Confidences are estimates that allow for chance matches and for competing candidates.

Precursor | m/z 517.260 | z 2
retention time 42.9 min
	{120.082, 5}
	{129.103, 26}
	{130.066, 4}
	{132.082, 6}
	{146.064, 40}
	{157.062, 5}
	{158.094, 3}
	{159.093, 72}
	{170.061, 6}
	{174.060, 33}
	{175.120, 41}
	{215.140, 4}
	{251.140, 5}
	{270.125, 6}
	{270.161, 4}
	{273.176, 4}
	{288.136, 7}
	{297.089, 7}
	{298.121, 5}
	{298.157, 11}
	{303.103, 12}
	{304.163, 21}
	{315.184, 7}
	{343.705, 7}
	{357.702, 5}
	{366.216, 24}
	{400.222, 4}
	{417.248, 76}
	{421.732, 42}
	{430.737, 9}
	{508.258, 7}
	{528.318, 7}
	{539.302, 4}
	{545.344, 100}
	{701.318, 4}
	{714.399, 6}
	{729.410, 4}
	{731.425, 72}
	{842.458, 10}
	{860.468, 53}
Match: [Acetyl]-MEWKLER (90%)
Intensity explained: 84% | Backbone bonds with an ion: 6 of 6 | From protein: Cell division cycle protein 20 homolog B (CDC20B, Q86Y33) | Protein positions: 1-7 | Species: Homo sapiens | Precursor neutral mass: 1032.505 Da
What each peak is: 545.344 is y4 | 417.248 is y3 | 159.093 is imm W | 731.425 is y5 | 860.468 is y6 | 421.732 is y6-H2O²⁺ | 175.120 is y1 | 146.064 is a1 | 174.060 is b1 | 366.216 is y5²⁺ | 304.163 is y2 | 303.103 is b2 | 842.458 is y6-H2O | 430.737 is y6²⁺ | 508.258 is p-H2O²⁺ | 528.318 is y4-NH3 | 315.184 is internal WK | 714.399 is y5-NH3 | 357.702 is y5-NH3²⁺ | 273.176 is y4²⁺ | 400.222 is y3-NH3 | 158.094 is y1-NH3

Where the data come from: The sample was taken from Homo sapiens. Proteins were proteolysed with trypsin. Tandem mass spectra were obtained by HCD.